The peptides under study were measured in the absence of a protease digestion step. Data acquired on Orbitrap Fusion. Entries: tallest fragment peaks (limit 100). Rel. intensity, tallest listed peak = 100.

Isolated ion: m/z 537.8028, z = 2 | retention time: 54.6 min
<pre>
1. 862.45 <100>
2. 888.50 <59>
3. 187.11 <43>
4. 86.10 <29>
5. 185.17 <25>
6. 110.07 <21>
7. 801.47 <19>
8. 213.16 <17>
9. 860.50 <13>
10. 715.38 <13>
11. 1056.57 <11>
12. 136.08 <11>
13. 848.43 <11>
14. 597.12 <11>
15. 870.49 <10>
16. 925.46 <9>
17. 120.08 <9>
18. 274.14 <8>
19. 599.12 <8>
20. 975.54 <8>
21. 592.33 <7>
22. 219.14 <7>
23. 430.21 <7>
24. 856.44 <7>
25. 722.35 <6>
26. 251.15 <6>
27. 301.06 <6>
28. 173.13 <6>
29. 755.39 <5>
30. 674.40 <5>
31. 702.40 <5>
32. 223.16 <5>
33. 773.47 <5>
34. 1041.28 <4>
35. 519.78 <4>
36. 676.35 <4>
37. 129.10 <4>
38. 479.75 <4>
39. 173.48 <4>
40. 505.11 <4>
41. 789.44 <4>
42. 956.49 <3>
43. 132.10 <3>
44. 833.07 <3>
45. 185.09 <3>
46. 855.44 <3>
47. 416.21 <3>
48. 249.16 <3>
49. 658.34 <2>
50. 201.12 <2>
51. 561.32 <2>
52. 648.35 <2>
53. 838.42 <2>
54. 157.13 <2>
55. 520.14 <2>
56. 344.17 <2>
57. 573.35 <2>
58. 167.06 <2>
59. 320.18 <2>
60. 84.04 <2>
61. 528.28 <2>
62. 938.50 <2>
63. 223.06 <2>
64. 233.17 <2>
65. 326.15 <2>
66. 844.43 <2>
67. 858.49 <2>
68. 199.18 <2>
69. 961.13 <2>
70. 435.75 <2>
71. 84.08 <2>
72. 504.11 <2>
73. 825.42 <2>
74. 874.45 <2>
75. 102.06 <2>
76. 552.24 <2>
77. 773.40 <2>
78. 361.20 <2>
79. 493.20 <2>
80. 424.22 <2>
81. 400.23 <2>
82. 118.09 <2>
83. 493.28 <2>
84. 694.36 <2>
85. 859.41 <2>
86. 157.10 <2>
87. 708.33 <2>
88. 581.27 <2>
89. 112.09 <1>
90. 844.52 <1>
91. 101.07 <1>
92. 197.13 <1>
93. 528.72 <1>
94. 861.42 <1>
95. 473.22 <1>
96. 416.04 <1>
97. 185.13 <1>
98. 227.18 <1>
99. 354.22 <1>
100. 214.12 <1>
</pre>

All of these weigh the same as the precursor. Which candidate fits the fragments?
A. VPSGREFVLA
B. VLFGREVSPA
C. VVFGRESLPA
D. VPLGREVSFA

VLFGREVSPA, labeled B.

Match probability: 99%
Fragment ions: 84.04 (immonium E-H2O) | 86.10 (immonium L/I) | 102.06 (immonium E) | 112.09 (immonium R-NH3) | 120.08 (immonium F) | 157.10 (internal-SP-CO) | 185.09 (internal-SP) | 185.17 (a2) | 187.11 (y2) | 213.16 (b2) | 274.14 (y3) | 361.20 (internal-FGR) | 435.75 (b8-H2O²⁺) | 493.28 (b9²⁺) | 573.35 (b5) | 674.40 (a6) | 702.40 (b6) | 715.38 (y7) | 773.47 (a7) | 801.47 (b7) | 860.50 (a8) | 862.45 (y8) | 870.49 (b8-H2O) | 888.50 (b8) | 975.54 (y9)